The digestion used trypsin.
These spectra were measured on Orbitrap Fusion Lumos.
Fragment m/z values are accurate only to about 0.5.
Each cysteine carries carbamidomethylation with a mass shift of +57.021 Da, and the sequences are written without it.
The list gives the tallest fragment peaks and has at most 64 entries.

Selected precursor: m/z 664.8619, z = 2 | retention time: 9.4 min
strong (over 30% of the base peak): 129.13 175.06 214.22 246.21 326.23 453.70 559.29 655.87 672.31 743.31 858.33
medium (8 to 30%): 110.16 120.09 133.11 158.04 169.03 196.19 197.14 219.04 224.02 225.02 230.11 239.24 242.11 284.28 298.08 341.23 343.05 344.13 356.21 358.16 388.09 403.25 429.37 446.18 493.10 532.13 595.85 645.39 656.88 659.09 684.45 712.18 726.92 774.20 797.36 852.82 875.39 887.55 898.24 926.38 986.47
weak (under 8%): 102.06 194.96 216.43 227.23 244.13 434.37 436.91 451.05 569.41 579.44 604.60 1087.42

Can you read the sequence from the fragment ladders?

The neutral mass calculated from the precursor m/z 664.8619 and charge 2+ is 1327.709 Da.

y ions: C-terminus first, starting mass water plus a proton (19.018):
y1 175.06: +156.04 = R
y2 246.21: +71.15 = A
y4 446.18: +199.97 = tentatively A + E, or L/I + S, or T + V, order unknown
y5 559.29: +113.11 = L/I
y6 672.31: +113.02 = L/I
y7 743.31: +71.00 = A
y8 858.33: +115.02 = D
y9 986.47: +128.14 = K/Q
y10 1087.42: +100.95 = T
MH+ minus the last y ion: 241.30 = tentatively K/Q + L/I, order unknown

b ions: N-terminus first, starting mass one proton (1.007):
b2 242.11: +241.10 = tentatively K/Q + L/I, order unknown
b3 343.05: +100.94 = T

So far the sequence reads [241.10]T(K/Q)DALL[199.97]AR, with masses in place of the unread parts. Any L could be I.

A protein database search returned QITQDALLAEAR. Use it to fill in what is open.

241.10: QI, 241.143 by calculation
199.97: AE, 200.080 by calculation
Peptide mass: 1327.710 Da (calculated).

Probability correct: 99%
Fragment matches: y1-NH3 at 158.04, y1 at 175.06, a2 at 214.22, b2-H2O at 224.02, b2-NH3 at 225.02, b2 at 242.11, y2 at 246.21, b3 at 343.05, y3-NH3 at 358.16, y4 at 446.18, y5 at 559.29, precursor-H2O 2+ at 655.87, y6 at 672.31, y7 at 743.31, y8 at 858.33, y9 at 986.47, y10 at 1087.42